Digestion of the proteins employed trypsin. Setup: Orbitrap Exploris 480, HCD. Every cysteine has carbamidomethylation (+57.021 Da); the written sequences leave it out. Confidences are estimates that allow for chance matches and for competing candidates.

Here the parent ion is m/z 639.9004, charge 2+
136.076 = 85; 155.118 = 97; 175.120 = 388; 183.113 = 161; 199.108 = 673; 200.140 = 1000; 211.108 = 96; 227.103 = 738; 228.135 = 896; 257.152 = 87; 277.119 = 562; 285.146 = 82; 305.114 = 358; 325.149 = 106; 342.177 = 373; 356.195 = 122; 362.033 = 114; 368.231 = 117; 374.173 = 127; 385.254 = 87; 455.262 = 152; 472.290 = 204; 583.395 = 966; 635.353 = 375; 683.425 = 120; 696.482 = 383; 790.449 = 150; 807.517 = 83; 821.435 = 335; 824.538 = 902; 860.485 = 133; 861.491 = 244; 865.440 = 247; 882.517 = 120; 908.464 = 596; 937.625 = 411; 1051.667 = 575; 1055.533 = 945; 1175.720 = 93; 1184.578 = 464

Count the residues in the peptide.
Residues: 11.

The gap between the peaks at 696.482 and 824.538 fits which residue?
Gap of 128.056 observed, consistent with residue mass 128.059 for glutamine (Q).

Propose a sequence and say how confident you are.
{"NLNIQIPVIVR": 0.99}

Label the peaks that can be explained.
y1: 175.12
a2: 200.14
b2-17: 211.11
b2: 228.14
b3-17: 325.15
b3: 342.18
NIQ internal: 356.20
b4: 455.26
y5: 583.40
y6: 696.48
y7-17: 807.52
y7: 824.54
y8: 937.63
y9: 1051.67